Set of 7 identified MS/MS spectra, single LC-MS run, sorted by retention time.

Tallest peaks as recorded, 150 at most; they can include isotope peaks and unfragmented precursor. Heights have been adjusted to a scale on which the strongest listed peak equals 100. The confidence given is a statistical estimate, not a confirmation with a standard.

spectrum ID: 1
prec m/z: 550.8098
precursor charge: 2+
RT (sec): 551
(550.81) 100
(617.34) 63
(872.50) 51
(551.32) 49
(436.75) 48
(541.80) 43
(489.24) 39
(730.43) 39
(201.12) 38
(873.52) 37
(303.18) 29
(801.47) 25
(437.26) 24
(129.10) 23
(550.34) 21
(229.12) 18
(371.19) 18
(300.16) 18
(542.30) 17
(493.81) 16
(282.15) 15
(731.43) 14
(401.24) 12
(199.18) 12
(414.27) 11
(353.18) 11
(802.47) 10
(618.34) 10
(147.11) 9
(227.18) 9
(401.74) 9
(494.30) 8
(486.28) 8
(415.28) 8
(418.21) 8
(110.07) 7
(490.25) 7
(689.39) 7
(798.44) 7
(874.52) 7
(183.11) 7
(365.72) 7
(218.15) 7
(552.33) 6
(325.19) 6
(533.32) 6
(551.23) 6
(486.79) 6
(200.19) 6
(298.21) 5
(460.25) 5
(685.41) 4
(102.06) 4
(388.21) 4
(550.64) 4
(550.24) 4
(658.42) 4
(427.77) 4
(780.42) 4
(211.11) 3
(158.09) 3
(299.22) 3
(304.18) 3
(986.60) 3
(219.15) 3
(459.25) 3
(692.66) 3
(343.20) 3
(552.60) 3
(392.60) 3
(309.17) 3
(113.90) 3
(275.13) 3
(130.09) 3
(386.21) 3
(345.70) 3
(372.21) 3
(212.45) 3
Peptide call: EVAALKADAGR
Confidence: 0.99
Fragment ions: 102.06: a1, 158.09: y1-NH3, 201.12: a2, 211.11: b2-H2O, 229.12: b2, 282.15: b3-H2O, 300.16: b3, 303.18: y3, 304.18: y3 iso1, 309.17: y6^2, 353.18: b4-H2O, 365.72: y7^2, 371.19: b4, 401.24: y8^2, 401.74: y8^2 iso1, 418.21: y4, 436.75: y9^2, 437.26: y9^2 iso1, 486.28: y10^2, 489.24: y5, 490.25: y5 iso1, 541.80: p-H2O^2, 542.30: p-H2O^2 iso1, 550.81: p^2, 617.34: y6, 618.34: y6 iso1, 730.43: y7, 731.43: y7 iso1, 798.44: b8, 801.47: y8, 802.47: y8 iso1, 872.50: y9

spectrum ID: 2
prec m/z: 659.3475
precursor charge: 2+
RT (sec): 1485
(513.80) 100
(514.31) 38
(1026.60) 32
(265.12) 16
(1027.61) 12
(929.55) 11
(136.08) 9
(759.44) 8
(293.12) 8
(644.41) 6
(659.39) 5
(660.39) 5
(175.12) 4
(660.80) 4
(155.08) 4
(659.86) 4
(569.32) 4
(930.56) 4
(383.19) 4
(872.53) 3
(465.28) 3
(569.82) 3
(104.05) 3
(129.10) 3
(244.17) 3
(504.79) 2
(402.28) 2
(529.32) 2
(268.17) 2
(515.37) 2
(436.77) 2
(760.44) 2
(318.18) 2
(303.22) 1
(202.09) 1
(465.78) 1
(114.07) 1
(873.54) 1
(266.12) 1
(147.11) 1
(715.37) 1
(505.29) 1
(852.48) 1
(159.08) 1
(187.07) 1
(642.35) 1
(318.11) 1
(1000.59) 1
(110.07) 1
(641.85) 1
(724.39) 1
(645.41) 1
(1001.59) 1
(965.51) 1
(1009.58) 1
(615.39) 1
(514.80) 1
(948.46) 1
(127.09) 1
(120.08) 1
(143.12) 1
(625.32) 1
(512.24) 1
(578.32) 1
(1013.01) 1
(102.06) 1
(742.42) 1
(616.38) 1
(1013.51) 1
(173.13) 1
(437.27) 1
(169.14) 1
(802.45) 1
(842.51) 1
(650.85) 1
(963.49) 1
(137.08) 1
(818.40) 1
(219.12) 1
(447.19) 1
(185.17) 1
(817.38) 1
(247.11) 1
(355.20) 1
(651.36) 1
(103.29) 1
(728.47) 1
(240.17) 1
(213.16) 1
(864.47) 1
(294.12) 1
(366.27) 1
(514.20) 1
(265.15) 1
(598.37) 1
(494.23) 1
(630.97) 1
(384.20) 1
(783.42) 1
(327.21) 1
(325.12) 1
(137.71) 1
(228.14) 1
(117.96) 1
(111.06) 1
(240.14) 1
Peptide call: DAMASNINVALAK
Confidence: 0.90
Fragment ions: 104.05: imm M, 129.10: y1-H2O, 147.11: y1, 159.08: a2, 187.07: b2, 318.11: b3, 465.28: y9^2, 465.78: y9^2 iso1, 598.37: y6-NH3, 615.39: y6, 728.47: y7, 842.51: y8, 929.55: y9, 930.56: y9 iso1, 1000.59: y10, 1001.59: y10 iso1

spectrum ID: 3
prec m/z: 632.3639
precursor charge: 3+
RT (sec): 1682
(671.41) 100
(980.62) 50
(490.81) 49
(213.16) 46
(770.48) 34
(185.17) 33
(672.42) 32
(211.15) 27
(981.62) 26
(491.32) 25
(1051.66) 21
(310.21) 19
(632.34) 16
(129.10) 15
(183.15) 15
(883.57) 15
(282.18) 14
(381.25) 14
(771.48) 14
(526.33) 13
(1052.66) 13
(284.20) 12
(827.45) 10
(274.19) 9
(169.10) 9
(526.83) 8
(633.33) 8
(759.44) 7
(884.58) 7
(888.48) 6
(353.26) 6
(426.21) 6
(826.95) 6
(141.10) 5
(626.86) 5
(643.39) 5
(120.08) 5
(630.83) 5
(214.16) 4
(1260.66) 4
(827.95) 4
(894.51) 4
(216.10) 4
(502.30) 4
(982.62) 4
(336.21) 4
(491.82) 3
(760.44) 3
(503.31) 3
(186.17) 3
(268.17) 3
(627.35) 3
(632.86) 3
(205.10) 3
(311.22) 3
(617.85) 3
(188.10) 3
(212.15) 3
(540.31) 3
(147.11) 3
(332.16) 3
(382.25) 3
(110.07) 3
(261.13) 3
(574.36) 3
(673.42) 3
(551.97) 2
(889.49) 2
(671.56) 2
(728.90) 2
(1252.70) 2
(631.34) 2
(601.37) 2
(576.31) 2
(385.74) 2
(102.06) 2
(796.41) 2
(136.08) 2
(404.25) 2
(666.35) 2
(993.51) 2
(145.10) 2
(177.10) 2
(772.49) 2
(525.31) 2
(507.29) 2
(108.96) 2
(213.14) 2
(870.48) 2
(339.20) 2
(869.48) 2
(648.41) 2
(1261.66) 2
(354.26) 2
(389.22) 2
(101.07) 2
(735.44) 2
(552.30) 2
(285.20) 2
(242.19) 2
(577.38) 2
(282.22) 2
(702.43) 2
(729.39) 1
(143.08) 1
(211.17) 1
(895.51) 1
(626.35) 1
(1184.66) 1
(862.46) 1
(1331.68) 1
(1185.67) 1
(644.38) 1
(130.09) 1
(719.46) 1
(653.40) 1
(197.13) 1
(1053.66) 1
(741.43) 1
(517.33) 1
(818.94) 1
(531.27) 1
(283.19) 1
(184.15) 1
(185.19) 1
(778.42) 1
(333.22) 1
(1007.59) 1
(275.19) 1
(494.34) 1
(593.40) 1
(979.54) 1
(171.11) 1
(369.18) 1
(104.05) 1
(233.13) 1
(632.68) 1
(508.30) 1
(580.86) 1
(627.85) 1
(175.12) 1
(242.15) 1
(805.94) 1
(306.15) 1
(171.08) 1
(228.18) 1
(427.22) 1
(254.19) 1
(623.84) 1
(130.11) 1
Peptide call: NTSLKVPPGIEGTVIDVR
Confidence: 0.90
Fragment ions: 102.06: imm E, 175.12: y1, 188.10: a2, 216.10: b2, 274.19: y2, 275.19: y2 iso1, 389.22: y3, 502.30: y4, 601.37: y5, 617.85: y12-H2O^2, 626.35: p-H2O^3, 626.86: y12^2, 643.39: b6, 702.43: y6, 741.43: y7-H2O, 759.44: y7, 760.44: y7 iso1, 870.48: y8-H2O, 888.48: y8, 889.49: y8 iso1, 894.51: b9, 895.51: b9 iso1, 1007.59: b10, 1252.70: y12
Further peaks fit a co-eluting peptide: LVAPIVPAVASVK/2 at m/z 632.41, with 147.11: y1, 213.16: b2, 284.20: b3, 333.22: y3, 381.25: b4, 404.25: y4, 494.34: b5, 574.36: y6, 671.41: y7, 770.48: y8, 883.57: y9, 980.62: y10, 1051.66: y11

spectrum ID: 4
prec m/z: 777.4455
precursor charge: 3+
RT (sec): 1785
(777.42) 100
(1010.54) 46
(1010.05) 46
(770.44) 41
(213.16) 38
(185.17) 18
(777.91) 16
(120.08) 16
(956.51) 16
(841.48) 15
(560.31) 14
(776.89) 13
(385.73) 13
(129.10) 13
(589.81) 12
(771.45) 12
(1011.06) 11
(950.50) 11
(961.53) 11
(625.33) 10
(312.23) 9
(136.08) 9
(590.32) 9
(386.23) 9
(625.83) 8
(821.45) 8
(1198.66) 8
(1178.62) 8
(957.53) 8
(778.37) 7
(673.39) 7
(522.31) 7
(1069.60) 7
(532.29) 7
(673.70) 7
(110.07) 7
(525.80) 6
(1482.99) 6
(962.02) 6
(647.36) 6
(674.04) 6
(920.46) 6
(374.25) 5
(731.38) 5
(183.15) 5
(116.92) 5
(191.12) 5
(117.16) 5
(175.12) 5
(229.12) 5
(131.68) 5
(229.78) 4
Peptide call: LVVPPQAKEAVELDAPIGENLK
Confidence: 0.90
Fragment ions: 129.10: y1-H2O, 185.17: a2, 213.16: b2, 229.12: internal VE, 312.23: b3, 374.25: y3, 385.73: y7^2, 386.23: y7^2 iso1, 522.31: internal PPQAK, 560.31: y5, 625.33: internal PQAKEA, 673.39: y6, 673.70: y19^3, 674.04: y19^3 iso1, 770.44: y7, 771.45: y7 iso1, 841.48: y8, 956.51: y9, 961.53: y18^2, 1010.05: y19^2, 1010.54: y19^2 iso1, 1069.60: y10, 1198.66: y11

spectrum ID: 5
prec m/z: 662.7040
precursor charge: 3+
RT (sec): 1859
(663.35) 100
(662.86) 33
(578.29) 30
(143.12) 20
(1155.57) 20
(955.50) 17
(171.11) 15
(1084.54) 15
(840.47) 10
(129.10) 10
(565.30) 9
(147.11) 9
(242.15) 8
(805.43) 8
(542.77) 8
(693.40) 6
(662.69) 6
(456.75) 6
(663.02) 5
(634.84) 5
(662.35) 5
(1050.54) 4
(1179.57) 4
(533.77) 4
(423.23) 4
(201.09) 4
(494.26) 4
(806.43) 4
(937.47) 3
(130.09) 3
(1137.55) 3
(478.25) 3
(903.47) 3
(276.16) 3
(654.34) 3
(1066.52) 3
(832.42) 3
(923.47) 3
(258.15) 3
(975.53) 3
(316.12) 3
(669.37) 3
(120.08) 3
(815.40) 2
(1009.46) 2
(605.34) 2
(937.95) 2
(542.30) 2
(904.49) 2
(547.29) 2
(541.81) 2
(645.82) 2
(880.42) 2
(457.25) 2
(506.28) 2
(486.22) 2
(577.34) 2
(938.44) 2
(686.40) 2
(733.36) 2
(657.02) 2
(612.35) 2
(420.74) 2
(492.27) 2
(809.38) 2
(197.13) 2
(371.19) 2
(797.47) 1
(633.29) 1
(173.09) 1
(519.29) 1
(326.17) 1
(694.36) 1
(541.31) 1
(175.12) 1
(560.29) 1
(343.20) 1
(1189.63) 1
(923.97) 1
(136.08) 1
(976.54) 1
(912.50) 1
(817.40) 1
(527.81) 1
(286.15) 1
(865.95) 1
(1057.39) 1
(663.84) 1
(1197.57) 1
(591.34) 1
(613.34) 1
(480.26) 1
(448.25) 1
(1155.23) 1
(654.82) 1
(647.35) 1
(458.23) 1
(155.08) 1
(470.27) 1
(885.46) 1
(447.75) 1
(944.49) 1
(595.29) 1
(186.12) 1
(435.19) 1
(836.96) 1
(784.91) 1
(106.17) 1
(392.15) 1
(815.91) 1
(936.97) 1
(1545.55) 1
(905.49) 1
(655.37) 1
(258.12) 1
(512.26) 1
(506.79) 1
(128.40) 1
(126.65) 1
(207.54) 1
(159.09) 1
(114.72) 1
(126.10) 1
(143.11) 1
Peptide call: VRDVAAGKDVAVPLDWFK
Confidence: 0.99
Fragment ions: 120.08: imm F, 129.10: y1-H2O, 130.09: y1-NH3, 147.11: y1, 159.09: imm W, 447.75: b9-H2O^2, 448.25: b9-H2O^2 iso1, 456.75: b9^2, 457.25: b9^2 iso1, 470.27: b4, 480.26: y3, 506.28: b10^2, 506.79: b10^2 iso1, 541.31: b5, 541.81: b11^2, 591.34: b12^2, 595.29: y4, 612.35: b6, 657.02: p-NH3^3, 669.37: b7, 797.47: b8, 805.43: y6, 806.43: y6 iso1, 865.95: y16^2, 904.49: y7, 905.49: y7 iso1, 912.50: b9, 975.53: y8, 1189.63: y10
Further peaks fit a co-eluting peptide: GLAEDFKAAFEK/2 at m/z 663.35, with 171.11: b2, 242.15: b3, 276.16: y2, 371.19: b4, 423.23: y3, 486.22: b5, 494.26: y4, 565.30: y5, 633.29: b6, 693.40: y6, 832.42: b8, 840.47: y7, 903.47: b9, 955.50: y8, 1050.54: b10, 1084.54: y9, 1155.57: y10, 1179.57: b11

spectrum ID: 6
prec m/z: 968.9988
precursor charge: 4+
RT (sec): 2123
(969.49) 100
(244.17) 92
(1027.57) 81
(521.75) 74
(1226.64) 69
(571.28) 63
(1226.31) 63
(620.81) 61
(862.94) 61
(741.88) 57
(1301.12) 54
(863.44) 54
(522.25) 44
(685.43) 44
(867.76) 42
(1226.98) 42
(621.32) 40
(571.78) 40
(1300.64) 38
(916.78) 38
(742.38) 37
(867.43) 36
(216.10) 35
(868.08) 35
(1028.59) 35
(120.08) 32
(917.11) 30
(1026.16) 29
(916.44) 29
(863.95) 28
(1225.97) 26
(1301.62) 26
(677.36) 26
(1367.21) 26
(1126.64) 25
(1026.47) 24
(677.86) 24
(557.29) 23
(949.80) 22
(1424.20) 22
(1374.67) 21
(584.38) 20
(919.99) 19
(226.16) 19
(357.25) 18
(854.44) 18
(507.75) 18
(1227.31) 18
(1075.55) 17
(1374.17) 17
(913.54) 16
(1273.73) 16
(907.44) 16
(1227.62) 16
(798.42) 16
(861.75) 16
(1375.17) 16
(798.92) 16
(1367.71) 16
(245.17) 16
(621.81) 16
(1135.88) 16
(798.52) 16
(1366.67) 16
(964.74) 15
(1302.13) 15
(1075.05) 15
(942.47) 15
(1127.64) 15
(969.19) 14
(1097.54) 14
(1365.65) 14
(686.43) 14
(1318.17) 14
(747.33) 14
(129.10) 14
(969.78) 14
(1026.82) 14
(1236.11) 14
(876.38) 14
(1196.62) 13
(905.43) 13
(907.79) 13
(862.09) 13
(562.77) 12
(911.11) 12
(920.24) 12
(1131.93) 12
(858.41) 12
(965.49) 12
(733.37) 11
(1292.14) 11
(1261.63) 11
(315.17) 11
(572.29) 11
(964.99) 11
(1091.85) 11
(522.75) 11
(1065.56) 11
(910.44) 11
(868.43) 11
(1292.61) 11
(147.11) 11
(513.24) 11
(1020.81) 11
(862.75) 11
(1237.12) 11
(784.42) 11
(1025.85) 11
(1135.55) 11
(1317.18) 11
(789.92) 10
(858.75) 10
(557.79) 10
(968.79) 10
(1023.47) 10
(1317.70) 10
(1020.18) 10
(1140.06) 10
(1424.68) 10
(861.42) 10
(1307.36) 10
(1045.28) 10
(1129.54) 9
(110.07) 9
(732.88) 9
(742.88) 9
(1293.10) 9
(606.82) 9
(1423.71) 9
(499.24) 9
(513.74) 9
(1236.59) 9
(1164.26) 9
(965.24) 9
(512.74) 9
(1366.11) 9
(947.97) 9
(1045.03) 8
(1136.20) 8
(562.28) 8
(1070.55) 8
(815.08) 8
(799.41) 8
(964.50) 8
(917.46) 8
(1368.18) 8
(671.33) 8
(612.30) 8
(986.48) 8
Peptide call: QTGGRGQYGHVVLEIEPKEDGGYEFVNDITGGIIPK
Confidence: 0.99
Fragment ions: 110.07: imm H, 120.08: imm F, 129.10: y1-H2O, 147.11: y1, 216.10: internal TGG, 226.16: y2-H2O, 244.17: y2, 245.17: y2 iso1, 357.25: y3, 512.74: b10-H2O^2, 513.24: b10-NH3^2, 513.74: b10-NH3^2 iso1, 521.75: b10^2, 522.25: b10^2 iso1, 522.75: b10^2 iso2, 557.29: b6, 562.28: b11-H2O^2, 562.77: b11-NH3^2, 571.28: b11^2, 571.78: b11^2 iso1, 572.29: b11^2 iso2, 584.38: y6, 612.30: b12-NH3^2, 620.81: b12^2, 621.32: b12^2 iso1, 621.81: b12^2 iso2, 677.36: b13^2, 677.86: b13^2 iso1, 685.43: y7, 686.43: y7 iso1, 732.88: b14-H2O^2, 733.37: b14-NH3^2, 741.88: b14^2, 742.38: b14^2 iso1, 742.88: b14^2 iso2, 789.92: b15-NH3^2, 798.42: b15^2, 798.52: y8, 798.92: b15^2 iso1, 854.44: b16-NH3^2, 862.94: b16^2, 863.44: b16^2 iso1, 863.95: b16^2 iso2, 867.43: b24^3, 905.43: b9, 913.54: y9, 916.44: b25^3, 916.78: b25^3 iso1, 917.11: b25^3 iso2, 964.50: p-H2O^4, 964.74: p-NH3^4, 964.99: p-NH3^4 iso1, 965.24: p-NH3^4 iso2, 965.49: p-NH3^4 iso3, 1027.57: y10, 1075.05: y20^2, 1075.55: y20^2 iso1, 1097.54: b20^2, 1126.64: y11, 1127.64: y11 iso1, 1236.11: b23^2, 1273.73: y12, 1292.14: b24-NH3^2, 1300.64: b24^2, 1317.18: y24^2, 1365.65: b25-NH3^2, 1374.17: b25^2, 1374.67: b25^2 iso1, 1375.17: b25^2 iso2, 1423.71: b26^2, 1424.20: b26^2 iso1

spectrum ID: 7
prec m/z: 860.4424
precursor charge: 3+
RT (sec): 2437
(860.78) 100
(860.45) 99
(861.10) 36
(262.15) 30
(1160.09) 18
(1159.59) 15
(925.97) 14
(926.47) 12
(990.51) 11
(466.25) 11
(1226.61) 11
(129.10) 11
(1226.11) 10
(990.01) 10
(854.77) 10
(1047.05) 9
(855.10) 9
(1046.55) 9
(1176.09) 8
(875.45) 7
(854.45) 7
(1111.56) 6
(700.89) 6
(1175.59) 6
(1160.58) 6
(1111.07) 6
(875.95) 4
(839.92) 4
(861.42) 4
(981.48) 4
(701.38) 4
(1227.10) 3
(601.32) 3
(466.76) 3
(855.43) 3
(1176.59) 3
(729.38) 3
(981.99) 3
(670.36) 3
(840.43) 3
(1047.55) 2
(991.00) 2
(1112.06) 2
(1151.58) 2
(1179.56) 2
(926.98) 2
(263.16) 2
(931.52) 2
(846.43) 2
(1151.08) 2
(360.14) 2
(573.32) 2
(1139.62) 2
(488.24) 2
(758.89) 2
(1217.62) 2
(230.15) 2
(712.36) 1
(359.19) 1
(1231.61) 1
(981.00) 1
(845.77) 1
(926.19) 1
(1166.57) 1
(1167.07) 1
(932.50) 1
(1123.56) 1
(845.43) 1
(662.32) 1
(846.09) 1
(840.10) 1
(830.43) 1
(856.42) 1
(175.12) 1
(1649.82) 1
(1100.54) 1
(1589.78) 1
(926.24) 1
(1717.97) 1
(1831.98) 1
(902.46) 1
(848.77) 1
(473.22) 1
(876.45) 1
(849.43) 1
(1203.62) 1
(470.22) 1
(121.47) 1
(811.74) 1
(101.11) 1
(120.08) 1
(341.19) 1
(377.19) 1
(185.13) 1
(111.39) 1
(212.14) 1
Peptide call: KTEELQTAYDALVADLRGEVDSR
Confidence: 0.99
Fragment ions: 101.11: a1, 175.12: y1, 185.13: internal AL, 212.14: b2-H2O, 230.15: b2, 262.15: y2, 263.16: y2 iso1, 341.19: b3-H2O, 359.19: b3, 360.14: internal TEE, 377.19: y3, 466.25: y8^2, 466.76: y8^2 iso1, 470.22: b4-H2O, 488.24: b4, 601.32: b5, 662.32: y6, 700.89: y13^2, 701.38: y13^2 iso1, 712.36: b6-NH3, 729.38: b6, 758.89: b14-NH3^2, 830.43: b7, 839.92: y15^2, 854.45: p-H2O^3, 860.45: p^3, 860.78: p^3 iso1, 875.45: y16^2, 875.95: y16^2 iso1, 876.45: y16^2 iso2, 925.97: y17^2, 926.47: y17^2 iso1, 926.98: y17^2 iso2, 931.52: y8, 981.00: y18-H2O^2, 981.48: y18-NH3^2, 981.99: y18-NH3^2 iso1, 990.01: y18^2, 990.51: y18^2 iso1, 991.00: y18^2 iso2, 1046.55: y19^2, 1047.05: y19^2 iso1, 1047.55: y19^2 iso2, 1100.54: y10-NH3, 1111.07: y20^2, 1111.56: y20^2 iso1, 1112.06: y20^2 iso2, 1151.08: b21-NH3^2, 1151.58: b21-NH3^2 iso1, 1159.59: b21^2, 1160.09: b21^2 iso1, 1160.58: b21^2 iso2, 1166.57: y21-H2O^2, 1167.07: y21-H2O^2 iso1, 1175.59: y21^2, 1176.09: y21^2 iso1, 1176.59: y21^2 iso2, 1179.56: b10, 1217.62: y22-NH3^2, 1226.11: y22^2, 1226.61: y22^2 iso1

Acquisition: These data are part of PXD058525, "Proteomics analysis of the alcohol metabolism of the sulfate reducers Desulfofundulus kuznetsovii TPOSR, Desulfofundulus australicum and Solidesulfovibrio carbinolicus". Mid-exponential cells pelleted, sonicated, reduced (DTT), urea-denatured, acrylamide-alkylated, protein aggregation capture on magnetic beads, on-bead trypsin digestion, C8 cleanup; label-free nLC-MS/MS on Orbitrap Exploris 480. Conditions of this sample: material: cells; genotype: wild type; treatment: electron donor: ethanol; dose: 20 mM; medium: sulfate basal medium with cobalt and vitamin B12; time: mid-exponential phase. For digestion, trypsin was used. Run on Orbitrap Exploris 480, fragmented with HCD.